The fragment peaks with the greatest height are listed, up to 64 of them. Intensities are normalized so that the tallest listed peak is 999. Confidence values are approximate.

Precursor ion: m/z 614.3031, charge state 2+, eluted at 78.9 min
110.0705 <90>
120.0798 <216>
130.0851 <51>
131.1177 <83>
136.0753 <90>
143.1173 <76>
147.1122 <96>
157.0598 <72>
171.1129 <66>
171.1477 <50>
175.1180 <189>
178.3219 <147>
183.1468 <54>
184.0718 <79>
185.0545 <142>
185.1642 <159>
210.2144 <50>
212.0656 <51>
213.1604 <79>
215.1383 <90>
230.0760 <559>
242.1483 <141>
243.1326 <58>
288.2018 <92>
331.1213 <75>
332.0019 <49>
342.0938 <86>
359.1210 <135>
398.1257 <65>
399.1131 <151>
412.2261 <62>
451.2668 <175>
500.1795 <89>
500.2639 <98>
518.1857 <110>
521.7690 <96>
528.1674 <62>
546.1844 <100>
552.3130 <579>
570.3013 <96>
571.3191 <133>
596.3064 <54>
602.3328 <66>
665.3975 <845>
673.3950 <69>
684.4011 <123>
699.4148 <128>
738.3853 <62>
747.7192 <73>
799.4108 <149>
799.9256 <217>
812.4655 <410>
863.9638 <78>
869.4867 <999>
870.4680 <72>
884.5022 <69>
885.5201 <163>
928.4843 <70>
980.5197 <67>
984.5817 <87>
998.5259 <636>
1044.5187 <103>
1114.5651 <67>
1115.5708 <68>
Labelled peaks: Imm-F = 120.0798 | Imm-Y = 136.0753 | y1 = 175.1180 | b2-H2O = 212.0656 | internal-LT = 215.1383 | b2 = 230.0760 | y2 = 288.2018 | a3 = 331.1213 | b3-NH3 = 342.0938 | b3 = 359.1210 | b4-H2O = 398.1257 | b4-NH3 = 399.1131 | y3 = 451.2668 | b5-NH3 = 546.1844 | y4 = 552.3130 | y5 = 665.3975 | y6 = 812.4655 | y7 = 869.4867 | y8-H2O = 980.5197 | y8 = 998.5259
Sequence: DNEGFLTYLR
Confidence: 99%
PTMs: none
Elemental formula: C55H82N14O18
Monoisotopic mass: 1226.5932 Da
Precursor error: -1.2 ppm
Backbone bonds with an ion: 8 of 9
Protein match: BY PROTMAP: gi|472587738|gb|EMS25234.1| ATP-dependent metalloendopeptidase [Rhodosporidium toruloides NP11] gi|647398798|emb|CDR43032.1| RHTO0S07e06942g1_1 [Rhodosporidium toruloides] (FGENESH: predicted gene_7.218, A0A0K3CH93)
Organism: Rhodotorula toruloides
Neutral mass: 1226.592 Da
Order not fixed by the main ion series: D1-N2

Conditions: Organisms in this study: Yarrowia lipolytica and Rhodotorula toruloides. Sample details: strain: IFO0880; material: cells; method: label-free data-dependent acquisition, Orbitrap Fusion Lumos. Digestion of the proteins employed trypsin. Fragmentation type: HCD.